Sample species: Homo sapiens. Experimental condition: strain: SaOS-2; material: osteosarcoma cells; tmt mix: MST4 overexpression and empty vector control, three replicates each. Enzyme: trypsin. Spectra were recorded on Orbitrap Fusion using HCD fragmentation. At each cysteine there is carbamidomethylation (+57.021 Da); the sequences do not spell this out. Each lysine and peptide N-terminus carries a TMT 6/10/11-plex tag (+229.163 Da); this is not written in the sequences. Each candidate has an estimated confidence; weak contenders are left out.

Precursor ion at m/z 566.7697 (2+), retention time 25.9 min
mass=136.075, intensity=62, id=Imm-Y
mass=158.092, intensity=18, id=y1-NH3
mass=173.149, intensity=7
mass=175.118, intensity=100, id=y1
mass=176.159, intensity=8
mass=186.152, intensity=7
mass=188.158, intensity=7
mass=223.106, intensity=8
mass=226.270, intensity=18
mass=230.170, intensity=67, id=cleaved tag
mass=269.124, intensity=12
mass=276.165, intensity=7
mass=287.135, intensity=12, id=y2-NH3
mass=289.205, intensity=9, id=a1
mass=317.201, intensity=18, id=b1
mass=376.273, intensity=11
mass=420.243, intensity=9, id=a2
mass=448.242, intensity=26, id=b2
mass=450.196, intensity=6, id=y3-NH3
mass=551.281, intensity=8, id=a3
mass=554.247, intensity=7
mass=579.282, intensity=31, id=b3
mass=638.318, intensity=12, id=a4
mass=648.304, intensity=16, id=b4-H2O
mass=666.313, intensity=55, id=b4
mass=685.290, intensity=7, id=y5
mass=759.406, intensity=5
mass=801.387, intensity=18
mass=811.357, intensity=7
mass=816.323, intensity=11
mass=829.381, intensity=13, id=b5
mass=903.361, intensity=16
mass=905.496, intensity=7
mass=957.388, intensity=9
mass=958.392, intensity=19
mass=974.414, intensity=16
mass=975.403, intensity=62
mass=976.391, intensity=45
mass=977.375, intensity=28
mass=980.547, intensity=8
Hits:
1. SMMSYER [very strong]
PTMs: only the fixed ones; Molecular formula: C44[13C]4H78N11[15N]O15S2; Mass error: -0.6 ppm; Intensity explained: 58%; Cleavages seen: 6 of 6; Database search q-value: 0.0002; From protein: Protein SON (SON, P18583); Protein positions: 1016-1022; Species: Homo sapiens; Order not shown by the fragments: none